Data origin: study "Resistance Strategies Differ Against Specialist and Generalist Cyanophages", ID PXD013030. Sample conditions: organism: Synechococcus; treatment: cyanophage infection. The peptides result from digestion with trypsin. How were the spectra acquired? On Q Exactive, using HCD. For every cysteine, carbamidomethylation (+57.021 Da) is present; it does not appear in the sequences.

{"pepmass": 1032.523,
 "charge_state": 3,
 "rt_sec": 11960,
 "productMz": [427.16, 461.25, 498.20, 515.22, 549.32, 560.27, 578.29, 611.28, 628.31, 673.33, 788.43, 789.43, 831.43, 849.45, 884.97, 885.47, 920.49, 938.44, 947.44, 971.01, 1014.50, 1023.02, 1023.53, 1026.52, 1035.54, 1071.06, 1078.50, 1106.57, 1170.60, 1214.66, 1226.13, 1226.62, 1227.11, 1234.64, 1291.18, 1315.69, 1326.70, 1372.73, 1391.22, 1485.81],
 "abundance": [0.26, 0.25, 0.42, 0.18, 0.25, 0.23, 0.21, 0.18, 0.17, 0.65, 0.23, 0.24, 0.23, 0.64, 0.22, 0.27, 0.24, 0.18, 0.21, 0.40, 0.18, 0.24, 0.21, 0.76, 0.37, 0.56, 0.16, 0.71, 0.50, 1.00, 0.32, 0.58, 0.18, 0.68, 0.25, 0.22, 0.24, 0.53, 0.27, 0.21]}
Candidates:
  QWEAIQQAAETAAPPVLLNRDEDFINR: high
Modified residues: none
Elemental formula: C136H211N39O44
Calculated mass: 3094.5472 Da
Share of listed intensity explained: 63%
Bond coverage: 13 of 26
Measured neutral mass: 3094.547 Da
Residues whose order the peaks leave open: Q1-W2, P14-D23, F24-R27
Interpreted peaks:
- 549.32: y4
- 849.45: y14 2+
- 884.97: y15 2+ +A
- 920.49: y16 2+ +A
- 971.01: y17 2+ +T
- 1035.54: y18 2+ +E
- 1071.06: y19 2+ +A
- 1106.57: y20 2+ +A
- 1170.60: y21 2+ +Q
- 1234.64: y22 2+ +Q
- 1291.18: y23 2+ +I
- 1326.70: y24 2+ +A
- 1391.22: y25 2+ +E
- 515.22: b4
- 628.31: b5 +I
- 1226.13: y22-NH3 2+
- 427.16: b3-NH3
- 498.20: b4-NH3
- 611.28: b5-NH3
- 938.44: b8-NH3
- 1026.52: prec-H2O 3+
- 885.47: y15 2+ iso1
- 1226.62: y22-NH3 2+ iso1